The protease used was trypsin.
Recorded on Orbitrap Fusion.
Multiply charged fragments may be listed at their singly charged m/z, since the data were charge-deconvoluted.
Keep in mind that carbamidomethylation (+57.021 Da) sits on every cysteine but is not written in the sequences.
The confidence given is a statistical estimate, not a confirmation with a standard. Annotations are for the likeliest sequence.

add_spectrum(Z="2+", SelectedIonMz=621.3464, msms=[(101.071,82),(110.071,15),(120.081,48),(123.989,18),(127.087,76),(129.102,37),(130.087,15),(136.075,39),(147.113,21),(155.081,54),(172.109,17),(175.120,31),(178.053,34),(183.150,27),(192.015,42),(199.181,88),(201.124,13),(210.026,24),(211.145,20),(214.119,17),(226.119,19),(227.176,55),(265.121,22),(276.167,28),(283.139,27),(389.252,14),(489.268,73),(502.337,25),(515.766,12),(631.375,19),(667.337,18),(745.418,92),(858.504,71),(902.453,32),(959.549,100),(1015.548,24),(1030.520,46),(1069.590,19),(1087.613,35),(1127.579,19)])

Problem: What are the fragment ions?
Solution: imm. Q 101.071 | a2 127.087 | b2 155.081 | y1 175.120 | LL-CO internal 199.181 | PQ internal 226.119 | LL internal 227.176 | y2 276.167 | b3 283.139 | y3 389.252 | y4 502.337 | y5 631.375 | y6 745.418 | y7 858.504 | y8 959.549 | y9-H2O 1069.590 | y9 1087.613

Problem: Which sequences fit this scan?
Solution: GPQTLNELLTR, 99%

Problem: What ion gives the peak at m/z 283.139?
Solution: The peak at m/z 283.139 is assigned to b3, which represents the first 3 residues (GPQ), charge 1+.